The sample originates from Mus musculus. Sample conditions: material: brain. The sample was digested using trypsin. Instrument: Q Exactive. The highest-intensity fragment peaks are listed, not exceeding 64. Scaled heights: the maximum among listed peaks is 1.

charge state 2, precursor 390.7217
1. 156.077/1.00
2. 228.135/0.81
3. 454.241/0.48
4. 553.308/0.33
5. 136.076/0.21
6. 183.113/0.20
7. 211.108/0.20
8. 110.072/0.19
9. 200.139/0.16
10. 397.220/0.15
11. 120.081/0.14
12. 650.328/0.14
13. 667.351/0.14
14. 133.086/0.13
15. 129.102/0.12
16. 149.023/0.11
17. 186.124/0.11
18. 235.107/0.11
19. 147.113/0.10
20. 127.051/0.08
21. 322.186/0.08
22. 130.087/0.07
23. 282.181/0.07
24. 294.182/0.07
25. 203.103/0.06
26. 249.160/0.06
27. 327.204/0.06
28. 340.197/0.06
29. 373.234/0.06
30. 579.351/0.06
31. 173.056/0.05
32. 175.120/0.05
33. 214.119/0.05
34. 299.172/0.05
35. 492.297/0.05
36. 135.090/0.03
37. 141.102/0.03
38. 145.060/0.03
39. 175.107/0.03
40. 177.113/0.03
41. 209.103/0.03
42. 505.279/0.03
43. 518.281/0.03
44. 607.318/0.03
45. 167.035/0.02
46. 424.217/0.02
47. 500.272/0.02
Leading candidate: LNVGGLAH - 99%
Backbone bonds with an ion: 6 of 7 | From protein: Potassium voltage-gated channel subfamily B member 1 (Kcnb1, Q03717) | Residues: 35-42 | Species: Mus musculus | Precursor neutral mass: 779.429 Da | Termini: one end was not made by the enzyme
Fragment annotation:
y1 156.077
b2 228.135
y5 454.241
y6 553.308
b2-17 211.108
Imm-H 110.072
a2 200.139
y4 397.220
y7-17 650.328
y7 667.351
int NV-28 186.124
y3-18 322.186
b3 327.204
y3 340.197
int NV 214.119
int GGLA 299.172
y2-18 209.103
b5-17 424.217